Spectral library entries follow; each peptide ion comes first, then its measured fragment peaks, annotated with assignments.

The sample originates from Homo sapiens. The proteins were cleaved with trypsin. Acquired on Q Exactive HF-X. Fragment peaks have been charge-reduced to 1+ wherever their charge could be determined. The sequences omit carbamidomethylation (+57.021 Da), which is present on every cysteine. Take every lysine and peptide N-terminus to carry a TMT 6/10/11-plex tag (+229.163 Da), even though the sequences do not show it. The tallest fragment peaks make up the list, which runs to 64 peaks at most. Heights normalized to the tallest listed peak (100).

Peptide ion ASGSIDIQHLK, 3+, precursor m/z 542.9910
101.0711	15	imm(Q)
102.0552	4	?
110.0715	76	imm(H)
112.0870	4	?
120.0811	8	?
136.0761	15	?
155.1262	3	?
158.0928	4	?
169.1340	3	?
173.1501	6	?
175.1194	16	?
176.1600	4	?
185.0926	9	?
186.1533	3	?
188.1602	5	?
201.1240	6	internal SI
214.5692	6	?
221.1039	6	?
223.1560	7	internal HL-CO
229.1191	4	internal ID
229.1673	3	?
230.1709	92	whole tag
242.1505	7	internal IQ
248.1149	3	?
248.1815	10	?
249.0988	9	?
251.1510	7	internal HL
273.2131	8	a1
288.2042	3	?
301.2082	14	b1
301.2447	5	?
315.2600	3	?
329.2393	6	?
330.2709	4	?
343.2549	7	?
345.1983	3	?
368.7380	4	?
376.2768	80	y1
386.2605	6	?
388.2409	5	b2
430.2878	9	?
445.2621	6	b3
447.3133	3	?
489.3611	70	y2
504.2992	8	a4
514.2826	6	b4-H2O
532.2944	39	b4
617.3840	8	a5
626.4203	45	y3
645.3785	10	b5
688.4221	4	?
731.3702	4	?
738.4548	11	?
745.4021	6	?
755.4835	4	?
760.4062	100	b6
873.4920	5	b7
874.4942	7	?
928.5930	5	?
943.5940	4	?
1002.5521	10	?
1085.7205	18	?
1472.8881	11	?
1629.0060	12	?
Certainty: near certain